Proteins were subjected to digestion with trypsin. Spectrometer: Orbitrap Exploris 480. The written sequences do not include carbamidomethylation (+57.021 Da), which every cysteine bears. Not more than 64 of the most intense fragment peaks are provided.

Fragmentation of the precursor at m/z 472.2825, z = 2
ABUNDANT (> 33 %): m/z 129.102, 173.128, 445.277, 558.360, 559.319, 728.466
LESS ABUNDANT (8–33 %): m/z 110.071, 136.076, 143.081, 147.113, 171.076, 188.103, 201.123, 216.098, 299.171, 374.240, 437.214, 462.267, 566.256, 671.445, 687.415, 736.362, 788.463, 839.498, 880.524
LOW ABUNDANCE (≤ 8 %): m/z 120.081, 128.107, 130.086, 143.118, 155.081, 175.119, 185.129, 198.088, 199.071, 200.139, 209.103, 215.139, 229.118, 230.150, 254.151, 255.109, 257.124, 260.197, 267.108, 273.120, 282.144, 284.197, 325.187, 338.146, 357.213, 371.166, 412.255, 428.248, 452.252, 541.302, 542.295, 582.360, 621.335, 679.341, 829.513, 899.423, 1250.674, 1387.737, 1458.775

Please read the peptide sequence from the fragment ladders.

A precursor at m/z 472.2825 with charge 2+ means a neutral mass of 942.550 Da.

For the y series, read from the C-terminus and start from water plus a proton (19.018):
y1 147.113: +128.095 = K
y2 260.197: +113.084 = L/I
y3 374.240: +114.043 = N
y4 445.277: +71.037 = A
y5 558.360: +113.083 = L/I
y6 671.445: +113.085 = L/I
y7 728.466: +57.021 = G
y8 829.513: +101.047 = T
Taking the last y ion from MH+ leaves 114.04 = N

Start at 1.007 (a proton) and follow the b series from the N-terminus:
b2 216.098: +215.091 = possibly N + T, or Q + S (order not shown)
b3 273.120: +57.022 = G

Spectrum assigned to NTGLLANLK (calc. 942.550 Da). The ladders do not distinguish L from I.

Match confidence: 99%
Assigned peaks: y1-H2O (129.10) | y1-NH3 (130.09) | y1 (147.11) | a2 (188.10) | b2-H2O (198.09) | b2-NH3 (199.07) | b2 (216.10) | b3-H2O (255.11) | y2 (260.20) | b3 (273.12) | internal-GLL (284.20) | internal-LAN (299.17) | y3-NH3 (357.21) | y3 (374.24) | internal-LLAN (412.26) | y4-NH3 (428.25) | y4 (445.28) | y5 (558.36) | y6 (671.45) | y7 (728.47) | y8 (829.51)